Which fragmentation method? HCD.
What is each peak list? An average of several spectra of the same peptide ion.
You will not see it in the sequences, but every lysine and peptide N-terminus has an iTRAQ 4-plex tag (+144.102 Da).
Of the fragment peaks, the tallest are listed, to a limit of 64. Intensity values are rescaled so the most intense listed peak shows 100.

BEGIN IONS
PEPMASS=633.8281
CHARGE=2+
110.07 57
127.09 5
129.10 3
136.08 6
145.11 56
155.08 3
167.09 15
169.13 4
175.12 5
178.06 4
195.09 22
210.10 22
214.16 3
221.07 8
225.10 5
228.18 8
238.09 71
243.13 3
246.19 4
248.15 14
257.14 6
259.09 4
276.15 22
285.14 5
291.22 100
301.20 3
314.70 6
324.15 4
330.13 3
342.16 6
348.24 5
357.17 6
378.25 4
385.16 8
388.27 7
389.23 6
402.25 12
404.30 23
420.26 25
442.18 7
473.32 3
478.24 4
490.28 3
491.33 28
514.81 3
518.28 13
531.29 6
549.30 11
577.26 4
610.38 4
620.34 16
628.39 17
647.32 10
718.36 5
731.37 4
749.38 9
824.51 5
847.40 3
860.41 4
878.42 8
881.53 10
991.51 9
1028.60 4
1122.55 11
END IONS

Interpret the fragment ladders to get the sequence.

Precursor (2+) at m/z 633.8281: neutral mass 1265.642 Da.

Here is the y series, read from the C-terminus and starting from water plus a proton (19.018):
y1 291.22: +272.20 = K(+144.10)
y2 420.26: +129.04 = E
y3 549.30: +129.04 = E
y4 620.34: +71.04 = A
y5 749.38: +129.04 = E
y6 878.42: +129.04 = E
y7 991.51: +113.09 = L/I
End of the y ladder to MH+: 275.14 = M with the terminal +144.10

Here is the b series, read from the N-terminus and starting from a proton (1.007):
b1 276.15: +275.14 = M with the terminal +144.10
b2 389.23: +113.08 = L/I
b3 518.28: +129.05 = E
b4 647.32: +129.04 = E
b5 718.36: +71.04 = A
b6 847.40: +129.04 = E
Spacing between the final b ion and MH+ minus water: 401.24 = a gap consistent with E + K(+144.10)

The peptide that matches is MLEEAEEK, with a calculated mass of 1265.642 Da. Telling L from I takes more than these masses.

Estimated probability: 99%
Assignments:
145.11 cleaved tag
248.15 a1
276.15 b1
291.22 y1
330.13 int EEA
389.23 b2
402.25 y2-H2O
420.26 y2
490.28 a3
518.28 b3
531.29 y3-H2O
549.30 y3
620.34 y4
647.32 b4
718.36 b5
731.37 y5-H2O
749.38 y5
847.40 b6
860.41 y6-H2O
878.42 y6
991.51 y7